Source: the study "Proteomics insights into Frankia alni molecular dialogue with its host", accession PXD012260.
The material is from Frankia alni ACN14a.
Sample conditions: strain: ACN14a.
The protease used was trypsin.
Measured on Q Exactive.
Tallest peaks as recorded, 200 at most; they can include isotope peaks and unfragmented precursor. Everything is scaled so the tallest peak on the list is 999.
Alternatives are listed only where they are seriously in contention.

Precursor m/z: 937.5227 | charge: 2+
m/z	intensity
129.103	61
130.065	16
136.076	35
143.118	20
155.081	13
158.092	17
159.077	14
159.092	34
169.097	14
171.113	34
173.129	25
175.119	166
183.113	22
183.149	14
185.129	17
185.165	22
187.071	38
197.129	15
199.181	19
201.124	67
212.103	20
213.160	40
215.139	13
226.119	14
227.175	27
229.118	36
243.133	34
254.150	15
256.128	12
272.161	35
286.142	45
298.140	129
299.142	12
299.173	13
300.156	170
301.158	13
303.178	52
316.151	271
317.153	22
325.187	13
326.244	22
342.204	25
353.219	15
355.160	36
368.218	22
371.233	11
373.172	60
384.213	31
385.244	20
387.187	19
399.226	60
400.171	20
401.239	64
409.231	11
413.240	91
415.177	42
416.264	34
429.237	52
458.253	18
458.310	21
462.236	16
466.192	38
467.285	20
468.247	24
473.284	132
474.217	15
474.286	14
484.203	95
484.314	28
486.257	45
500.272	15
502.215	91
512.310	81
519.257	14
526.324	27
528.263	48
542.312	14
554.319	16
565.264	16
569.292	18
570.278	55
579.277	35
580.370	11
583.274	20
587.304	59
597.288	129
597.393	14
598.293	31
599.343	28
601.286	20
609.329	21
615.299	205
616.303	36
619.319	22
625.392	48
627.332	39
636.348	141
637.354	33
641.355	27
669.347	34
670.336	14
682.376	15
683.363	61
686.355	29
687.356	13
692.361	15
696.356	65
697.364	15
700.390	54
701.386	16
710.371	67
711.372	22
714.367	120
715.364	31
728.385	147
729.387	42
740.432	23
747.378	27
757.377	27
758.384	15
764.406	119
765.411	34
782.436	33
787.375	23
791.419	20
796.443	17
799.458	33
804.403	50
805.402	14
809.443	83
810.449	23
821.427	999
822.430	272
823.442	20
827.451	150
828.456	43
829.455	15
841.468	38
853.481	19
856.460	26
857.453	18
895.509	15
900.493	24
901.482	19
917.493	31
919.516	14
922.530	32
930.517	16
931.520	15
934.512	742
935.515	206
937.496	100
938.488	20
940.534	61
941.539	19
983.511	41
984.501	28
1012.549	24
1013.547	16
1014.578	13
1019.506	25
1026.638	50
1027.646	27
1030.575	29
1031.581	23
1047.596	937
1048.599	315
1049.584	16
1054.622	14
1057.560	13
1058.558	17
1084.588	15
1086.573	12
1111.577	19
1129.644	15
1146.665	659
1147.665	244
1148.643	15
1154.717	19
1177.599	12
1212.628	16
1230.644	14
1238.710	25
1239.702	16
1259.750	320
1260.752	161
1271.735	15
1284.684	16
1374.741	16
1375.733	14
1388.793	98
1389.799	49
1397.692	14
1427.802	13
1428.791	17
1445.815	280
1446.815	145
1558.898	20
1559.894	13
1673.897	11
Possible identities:
1. LSDLGELVILGQYGLQR (confident)
Monoisotopic mass: 1873.0309 Da
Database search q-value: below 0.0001
Observed mass: 1873.031 Da
Stretches of unproven order: L1-S2
Peaks accounted for: y7 (821.427), y9 (1047.596), y8 (934.512), y10 (1146.665), y11 (1259.750), y9 M+1 (1048.599), y13 (1445.815), y7 M+1 (822.430), b3 (316.151), y10 M+1 (1147.665), y8 M+1 (935.515), b6 (615.299), LGE internal (300.156), y1 (175.119), y11 M+1 (1260.752), b8 (827.451), b7 (728.385), y13 M+1 (1446.815), y5 (636.348), y4 (473.284), b3-H2O (298.140), b6-H2O (597.288), y6 (764.406), y12 (1388.793), LGEL internal (413.240), b8-H2O (809.443), b7-H2O (710.371), b2 (201.124), a4 (401.239), b9 (940.534), GELV internal (399.226), SDLG internal (373.172), a6 (587.304), a7 (700.390), b4 (429.237), y2 (303.178), y7-NH3 (804.403), y12 M+1 (1389.799), b5 (486.257), DLG internal (286.142), b8 M+1 (828.456), b7 M+1 (729.387), LV internal (213.160), GE internal (187.071), DL internal (229.118), b6 M+1 (616.303), imm. Y (136.076), EL internal (243.133), y3 (416.264), y6 M+1 (765.411), LG internal (171.113), a8 (799.458), y5 M+1 (637.354), b9-H2O (922.530), b6-H2O M+1 (598.293), y8-NH3 (917.493), y9-NH3 (1030.575), y6-NH3 (747.378), IL internal (227.175), b12 (1238.710), a2 (173.129), ELV internal (342.204), b5-H2O (468.247), y9-NH3 M+1 (1031.581), b8-H2O M+1 (810.449), LVI internal (326.244), b3 M+1 (317.153), LV-CO internal (185.165), y5-NH3 (619.319), b7-H2O M+1 (711.372), b2-H2O (183.113), y14 (1558.898), LG-CO internal (143.118), b9 M+1 (941.539), IL-CO internal (199.181), y13-NH3 (1428.791), y1-NH3 (158.092), LGQY internal (462.236), y10-NH3 (1129.644), b8 M+2 (829.455), GE-CO internal (159.077), y7-NH3 M+1 (805.402), y4 M+1 (474.286), y14 M+1 (1559.894), y13-H2O (1427.802), LGE internal M+1 (301.158), EL-CO internal (215.139), LGQ internal (299.173), b3-H2O M+1 (299.142)